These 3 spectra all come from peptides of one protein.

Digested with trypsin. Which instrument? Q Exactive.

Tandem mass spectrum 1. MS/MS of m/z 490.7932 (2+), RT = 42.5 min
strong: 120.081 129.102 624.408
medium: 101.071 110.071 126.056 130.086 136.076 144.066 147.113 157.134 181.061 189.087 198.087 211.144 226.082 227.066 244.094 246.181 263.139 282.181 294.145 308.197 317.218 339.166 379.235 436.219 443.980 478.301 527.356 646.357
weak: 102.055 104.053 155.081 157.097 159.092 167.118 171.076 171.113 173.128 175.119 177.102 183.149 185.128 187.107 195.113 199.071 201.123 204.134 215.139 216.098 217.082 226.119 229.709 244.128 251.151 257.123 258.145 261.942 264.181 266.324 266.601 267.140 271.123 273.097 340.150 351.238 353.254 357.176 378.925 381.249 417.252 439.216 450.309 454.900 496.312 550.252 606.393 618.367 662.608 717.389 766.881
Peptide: QDLPPLAVK
Confidence in the match: 99%
Peak assignments: 147.113 -> y1, 246.181 -> y2, 317.218 -> y3, 527.356 -> y5, 264.181 -> y5^2+, 624.408 -> y6, 244.094 -> b2, 357.176 -> b3, 129.102 -> y1-18, 130.086 -> y1-17, 226.082 -> b2-18, 227.066 -> b2-17, 339.166 -> b3-18, 340.150 -> b3-17, 436.219 -> b4-18, 646.357 -> b6-18, 717.389 -> b7-18, 101.071 -> a1, 216.098 -> a2, 282.181 -> PLA internal, 308.197 -> LPP internal, 379.235 -> PPLA internal, 381.249 -> PLAV internal, 478.301 -> PPLAV internal

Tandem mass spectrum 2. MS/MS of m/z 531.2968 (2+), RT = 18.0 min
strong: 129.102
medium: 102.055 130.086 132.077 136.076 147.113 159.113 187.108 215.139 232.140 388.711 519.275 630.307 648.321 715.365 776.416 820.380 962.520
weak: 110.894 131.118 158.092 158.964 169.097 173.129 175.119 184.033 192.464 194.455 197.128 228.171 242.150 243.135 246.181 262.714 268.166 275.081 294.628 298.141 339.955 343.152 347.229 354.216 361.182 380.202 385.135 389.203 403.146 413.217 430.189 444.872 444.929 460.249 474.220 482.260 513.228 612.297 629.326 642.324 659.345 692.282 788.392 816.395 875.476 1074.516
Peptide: VSVKEGDTVK
Confidence in the match: 99%
Peak assignments: 147.113 -> y1, 246.181 -> y2, 347.229 -> y3, 519.275 -> y5, 648.321 -> y6, 776.416 -> y7, 388.711 -> y7^2+, 875.476 -> y8, 962.520 -> y9, 187.108 -> b2, 715.365 -> b7, 129.102 -> y1-18, 130.086 -> y1-17, 228.171 -> y2-18, 630.307 -> y6-18, 380.202 -> y7-17^2+, 169.097 -> b2-18, 268.166 -> b3-18, 159.113 -> a2, 403.146 -> EGDT internal, 102.055 -> imm. E
Apparently also in the isolation window: NC[Carbamidomethyl]EQAVEGR (2+), giving 175.119 -> y1, 232.140 -> y2, 275.081 -> b2, 361.182 -> y3, 460.249 -> y4, 659.345 -> y6, 788.392 -> y7

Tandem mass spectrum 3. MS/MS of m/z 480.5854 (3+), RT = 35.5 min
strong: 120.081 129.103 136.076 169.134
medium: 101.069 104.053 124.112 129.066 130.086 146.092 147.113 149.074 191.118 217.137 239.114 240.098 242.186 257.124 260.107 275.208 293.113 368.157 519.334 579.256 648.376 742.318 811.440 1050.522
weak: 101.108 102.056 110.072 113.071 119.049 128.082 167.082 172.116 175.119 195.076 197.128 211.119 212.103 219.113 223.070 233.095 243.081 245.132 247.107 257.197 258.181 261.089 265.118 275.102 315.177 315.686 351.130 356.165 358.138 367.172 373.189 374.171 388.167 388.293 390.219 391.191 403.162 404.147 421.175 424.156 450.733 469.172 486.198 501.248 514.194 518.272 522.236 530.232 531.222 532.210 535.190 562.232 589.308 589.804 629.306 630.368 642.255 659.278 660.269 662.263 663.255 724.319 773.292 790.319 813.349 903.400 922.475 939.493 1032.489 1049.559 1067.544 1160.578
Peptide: LMQQQYEMLKK
Confidence in the match: 99%
Peak assignments: 147.113 -> y1, 275.208 -> y2, 388.293 -> y3, 519.334 -> y4, 648.376 -> y5, 811.440 -> y6, 939.493 -> y7, 245.132 -> b2, 373.189 -> b3, 501.248 -> b4, 629.306 -> b5, 129.103 -> y1-18, 130.086 -> y1-17, 257.197 -> y2-18, 258.181 -> y2-17, 630.368 -> y5-18, 315.686 -> y5-18^2+, 922.475 -> y7-17, 1050.522 -> y8-17, 589.308 -> y9-18^2+, 589.804 -> y9-17^2+, 356.165 -> b3-17, 903.400 -> b7-18, 217.137 -> a2, 388.167 -> MQQ internal, 403.162 -> QYE-18 internal, 421.175 -> QYE internal, 424.156 -> YEM internal, 101.108 -> imm. K, 102.056 -> imm. E, 104.053 -> imm. M, 136.076 -> imm. Y
Apparently also in the isolation window: FAYGMSER (2+), giving 175.119 -> y1, 219.113 -> b2, 391.191 -> y3, 522.236 -> y4, 579.256 -> y5, 742.318 -> y6

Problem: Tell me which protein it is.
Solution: Efflux RND transporter periplasmic adaptor subunit (FUT82_12195, A0A0B7GRZ7, Treponema phagedenis).

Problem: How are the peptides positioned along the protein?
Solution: QDLPPLAVK (44-52), VSVKEGDTVK (85-94), LMQQQYEMLKK (132-142).

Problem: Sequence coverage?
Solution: 30 of 332 residues covered (9%).